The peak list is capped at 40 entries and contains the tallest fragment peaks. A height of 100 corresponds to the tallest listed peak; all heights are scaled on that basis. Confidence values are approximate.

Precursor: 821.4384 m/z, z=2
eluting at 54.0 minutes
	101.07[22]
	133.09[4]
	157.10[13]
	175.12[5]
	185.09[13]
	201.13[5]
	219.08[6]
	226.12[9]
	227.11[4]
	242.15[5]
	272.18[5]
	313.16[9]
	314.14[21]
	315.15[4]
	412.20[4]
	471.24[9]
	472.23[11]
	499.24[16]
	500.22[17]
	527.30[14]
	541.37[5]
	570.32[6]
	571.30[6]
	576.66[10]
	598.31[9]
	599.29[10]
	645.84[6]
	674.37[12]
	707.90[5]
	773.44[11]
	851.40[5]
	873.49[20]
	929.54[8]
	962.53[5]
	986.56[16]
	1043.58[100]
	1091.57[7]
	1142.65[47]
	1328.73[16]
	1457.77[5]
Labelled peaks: 157.10: a2 | 175.12: y1 | 185.09: b2 | 227.11: internal PQ(deam) | 272.18: y2 | 314.14: b3 | 472.23: a4 | 500.22: b4 | 527.30: y5 | 571.30: a5 | 599.29: b5 | 674.37: y6 | 773.44: y7 | 929.54: y9 | 986.56: y10 | 1043.58: y11 | 1142.65: y12 | 1328.73: y13 | 1457.77: y14
First choice: SPQ(deam)WVGGGVVFGPTPR (confidence 90%); or SPQWVGGGVVFGPTPR with an M+1 precursor (confidence 10%)
The 1 Da shift has two readings: isotope or deamidation.
Modifications: deamidation on Q3; Theoretical neutral mass: 1640.8311 Da; Matched intensity: 66%; Bond coverage: 11 of 15; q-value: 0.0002; Measured neutral mass: 1640.862 Da; Order taken from the database: S1-P2, G8-V9, G12-T14

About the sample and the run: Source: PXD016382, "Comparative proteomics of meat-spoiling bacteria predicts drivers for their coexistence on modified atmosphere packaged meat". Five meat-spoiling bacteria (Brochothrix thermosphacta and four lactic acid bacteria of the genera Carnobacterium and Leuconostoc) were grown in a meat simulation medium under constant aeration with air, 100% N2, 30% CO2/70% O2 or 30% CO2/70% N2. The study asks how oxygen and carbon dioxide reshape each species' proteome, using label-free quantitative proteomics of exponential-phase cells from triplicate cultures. Cells lysed in 8 M urea by bead beating, reduced (DTT), alkylated (chloroacetamide), trypsin digested, desalted; nanoLC C18 50 min gradient on Q Exactive HF-X, DDA, HCD, positive mode, label-free quantification. Recorded for this sample: material: bacterial cells; medium: meat simulation medium; time: exponential growth phase. The proteins underwent trypsin digestion. Spectra from Q Exactive HF-X, fragmentation method HCD.